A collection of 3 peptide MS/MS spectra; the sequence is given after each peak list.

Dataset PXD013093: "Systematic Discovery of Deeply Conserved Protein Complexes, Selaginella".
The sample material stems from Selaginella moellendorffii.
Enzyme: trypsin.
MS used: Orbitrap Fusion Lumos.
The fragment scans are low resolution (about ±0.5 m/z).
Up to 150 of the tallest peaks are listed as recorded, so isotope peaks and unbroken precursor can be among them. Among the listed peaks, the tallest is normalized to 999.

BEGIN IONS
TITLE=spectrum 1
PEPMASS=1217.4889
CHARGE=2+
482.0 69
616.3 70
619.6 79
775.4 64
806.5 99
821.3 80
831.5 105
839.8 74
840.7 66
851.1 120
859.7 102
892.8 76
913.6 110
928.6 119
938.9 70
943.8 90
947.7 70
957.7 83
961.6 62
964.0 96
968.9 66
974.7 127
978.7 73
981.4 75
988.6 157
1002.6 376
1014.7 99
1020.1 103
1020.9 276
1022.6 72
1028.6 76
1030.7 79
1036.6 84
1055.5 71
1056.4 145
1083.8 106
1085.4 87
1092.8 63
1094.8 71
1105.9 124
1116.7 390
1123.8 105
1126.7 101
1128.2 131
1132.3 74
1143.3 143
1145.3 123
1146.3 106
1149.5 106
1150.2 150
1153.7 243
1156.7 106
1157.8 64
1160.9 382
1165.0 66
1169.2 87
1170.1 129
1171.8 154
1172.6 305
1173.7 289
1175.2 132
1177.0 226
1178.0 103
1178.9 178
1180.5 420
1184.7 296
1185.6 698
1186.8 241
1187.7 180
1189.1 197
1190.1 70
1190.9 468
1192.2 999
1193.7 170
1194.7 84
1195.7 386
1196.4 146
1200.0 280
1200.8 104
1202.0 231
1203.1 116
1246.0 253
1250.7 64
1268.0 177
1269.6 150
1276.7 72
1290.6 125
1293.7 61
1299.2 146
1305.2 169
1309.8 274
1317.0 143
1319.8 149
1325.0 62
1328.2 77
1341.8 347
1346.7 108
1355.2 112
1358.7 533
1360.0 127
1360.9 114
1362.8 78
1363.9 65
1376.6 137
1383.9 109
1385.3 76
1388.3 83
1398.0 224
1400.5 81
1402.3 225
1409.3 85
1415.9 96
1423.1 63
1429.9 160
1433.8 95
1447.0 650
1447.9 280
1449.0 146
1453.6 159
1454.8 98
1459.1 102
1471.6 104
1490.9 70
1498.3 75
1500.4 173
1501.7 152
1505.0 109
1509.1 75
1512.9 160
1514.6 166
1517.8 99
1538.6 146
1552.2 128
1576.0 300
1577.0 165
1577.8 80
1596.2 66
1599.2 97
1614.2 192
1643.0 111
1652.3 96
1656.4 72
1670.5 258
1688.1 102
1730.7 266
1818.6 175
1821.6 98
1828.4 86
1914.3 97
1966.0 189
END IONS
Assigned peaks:
| m/z | ion |
|---|---|
| 839.8 | y6 |
| 1002.6 | y7 +Y |
| 1116.7 | y8 +N |
| 1360.0 | y11 +DGA |
| 1447.0 | y12 +S |
| 1576.0 | y13 +E |
| 1160.9 | y19^2+ |
| 859.7 | b8 |
| 988.6 | b9 +E |
| 1190.9 | b11 +SD |
| 1966.0 | b18 |
| 1429.9 | y12-NH3 |
| 1180.5 | y20-H2O^2+ |
| 1172.6 | b11-H2O |
| 1415.9 | b14-NH3 |
| 1360.9 | y11 isotope |
| 1447.9 | y12 isotope |
| 1577.0 | y13 isotope |
Best match: GGEEDEELESDGANYQLEM(+15.99)M(+15.99)R [0.99]
Calculated monoisotopic mass: 2432.9584 Da

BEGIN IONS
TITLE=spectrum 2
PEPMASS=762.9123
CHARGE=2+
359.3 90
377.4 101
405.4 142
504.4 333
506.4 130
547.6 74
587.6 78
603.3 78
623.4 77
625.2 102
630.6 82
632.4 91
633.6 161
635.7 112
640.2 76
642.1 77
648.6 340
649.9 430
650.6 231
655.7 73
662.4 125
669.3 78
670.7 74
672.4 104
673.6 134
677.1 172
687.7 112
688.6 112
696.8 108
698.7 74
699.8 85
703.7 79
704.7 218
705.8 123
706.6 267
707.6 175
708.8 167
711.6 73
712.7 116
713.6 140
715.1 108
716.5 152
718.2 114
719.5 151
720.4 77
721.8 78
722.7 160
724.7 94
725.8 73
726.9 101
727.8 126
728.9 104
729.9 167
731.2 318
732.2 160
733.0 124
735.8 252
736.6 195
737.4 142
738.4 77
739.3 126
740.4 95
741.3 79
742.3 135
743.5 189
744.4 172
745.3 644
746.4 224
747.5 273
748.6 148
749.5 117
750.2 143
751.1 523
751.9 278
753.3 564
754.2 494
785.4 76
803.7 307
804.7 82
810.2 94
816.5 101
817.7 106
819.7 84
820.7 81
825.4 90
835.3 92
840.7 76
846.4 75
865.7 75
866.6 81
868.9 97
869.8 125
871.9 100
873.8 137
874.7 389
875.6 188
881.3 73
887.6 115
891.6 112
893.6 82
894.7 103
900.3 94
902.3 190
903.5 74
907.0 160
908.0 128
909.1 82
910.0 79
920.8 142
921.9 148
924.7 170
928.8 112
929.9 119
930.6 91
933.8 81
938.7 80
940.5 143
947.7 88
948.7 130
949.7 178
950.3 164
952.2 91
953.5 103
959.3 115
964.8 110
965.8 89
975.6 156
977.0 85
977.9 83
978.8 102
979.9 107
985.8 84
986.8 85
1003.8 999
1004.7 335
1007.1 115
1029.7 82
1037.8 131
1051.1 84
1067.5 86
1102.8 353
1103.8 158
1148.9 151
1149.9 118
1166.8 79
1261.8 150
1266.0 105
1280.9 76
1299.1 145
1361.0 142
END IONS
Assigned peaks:
| m/z | ion |
|---|---|
| 359.3 | y3 +LVK |
| 587.6 | y5 +EV |
| 716.5 | y6 +E |
| 803.7 | y7 +S |
| 874.7 | y8 +A |
| 1003.8 | y9 +E |
| 1102.8 | y10 +V |
| 1299.1 | y12 +PV |
| 649.9 | y12^2+ |
| 722.7 | b7 |
| 938.7 | b9 +SE |
| 1067.5 | b10 +E |
| 1166.8 | b11 +V |
| 1280.9 | y12-H2O |
| 405.4 | b4-H2O |
| 504.4 | b5-H2O |
| 633.6 | b6-H2O |
| 1261.8 | b12-H2O |
| 1361.0 | b13-H2O |
| 623.4 | a6 |
| 804.7 | y7 isotope |
| 875.6 | y8 isotope |
| 1004.7 | y9 isotope |
| 1103.8 | y10 isotope |
Best match: EPPVVEASEEVLVK [0.90]
Calculated monoisotopic mass: 1523.8083 Da

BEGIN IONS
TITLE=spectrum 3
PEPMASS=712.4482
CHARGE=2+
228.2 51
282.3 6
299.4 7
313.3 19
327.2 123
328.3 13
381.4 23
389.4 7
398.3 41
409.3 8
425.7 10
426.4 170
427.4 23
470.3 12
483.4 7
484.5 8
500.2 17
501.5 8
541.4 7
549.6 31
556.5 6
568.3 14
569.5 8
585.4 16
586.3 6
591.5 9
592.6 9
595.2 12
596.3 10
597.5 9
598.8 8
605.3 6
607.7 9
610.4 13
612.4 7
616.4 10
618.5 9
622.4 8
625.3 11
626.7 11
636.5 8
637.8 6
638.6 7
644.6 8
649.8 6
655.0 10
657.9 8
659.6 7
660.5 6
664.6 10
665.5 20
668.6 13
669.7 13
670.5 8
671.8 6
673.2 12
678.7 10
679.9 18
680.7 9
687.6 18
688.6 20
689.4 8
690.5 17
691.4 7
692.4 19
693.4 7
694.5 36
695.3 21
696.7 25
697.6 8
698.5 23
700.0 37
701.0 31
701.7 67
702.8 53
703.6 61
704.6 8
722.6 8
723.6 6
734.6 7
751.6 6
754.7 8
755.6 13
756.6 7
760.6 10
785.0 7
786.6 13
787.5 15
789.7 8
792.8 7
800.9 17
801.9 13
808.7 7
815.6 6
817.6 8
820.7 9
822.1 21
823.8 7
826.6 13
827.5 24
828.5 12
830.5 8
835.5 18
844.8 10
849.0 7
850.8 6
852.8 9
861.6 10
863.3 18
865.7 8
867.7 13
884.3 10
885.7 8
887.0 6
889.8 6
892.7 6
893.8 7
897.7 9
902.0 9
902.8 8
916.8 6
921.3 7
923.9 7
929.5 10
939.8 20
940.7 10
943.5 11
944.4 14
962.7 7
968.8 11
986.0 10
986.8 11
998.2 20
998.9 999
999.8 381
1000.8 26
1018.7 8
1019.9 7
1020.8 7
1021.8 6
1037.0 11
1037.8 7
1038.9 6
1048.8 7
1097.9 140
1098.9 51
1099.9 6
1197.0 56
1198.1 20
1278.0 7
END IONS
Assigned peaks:
| m/z | ion |
|---|---|
| 701.7 | y7 |
| 998.9 | y10 +PTV |
| 1097.9 | y11 +V |
| 549.6 | y11^2+ |
| 1197.0 | y12 +V |
| 228.2 | b2 +LN |
| 327.2 | b3 +V |
| 426.4 | b4 +V |
| 398.3 | a4 |
| 703.6 | precursor-H2O^2+ |
| 427.4 | b4 isotope |
| 999.8 | y10 isotope |
| 1098.9 | y11 isotope |
| 1198.1 | y12 isotope |
Best match: LNVVPTVTVLGAIK [0.90]
Calculated monoisotopic mass: 1422.8810 Da